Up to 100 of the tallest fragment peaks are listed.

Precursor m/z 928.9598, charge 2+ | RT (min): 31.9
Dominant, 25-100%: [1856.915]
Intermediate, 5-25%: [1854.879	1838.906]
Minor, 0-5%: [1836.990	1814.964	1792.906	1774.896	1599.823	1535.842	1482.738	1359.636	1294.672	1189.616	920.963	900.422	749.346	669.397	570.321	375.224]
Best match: EQLKAVM(ox)DDFAAFVEK 90%
Mods: oxidation on M7
Chemical formula: C83H129N19O27S
Mass error: +1.3 ppm
Explained intensity: 71%
Bond coverage: 4 of 15
Protein's organism: Homo sapiens
Peak identities: 375.224 = y3, 570.321 = b5, 669.397 = b6, 1599.823 = y14, 1856.915 = parent

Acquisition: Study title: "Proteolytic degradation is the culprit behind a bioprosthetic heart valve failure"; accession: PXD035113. Organism of origin: Homo sapiens. Cleaved with trypsin. Analysis was carried out on maXis.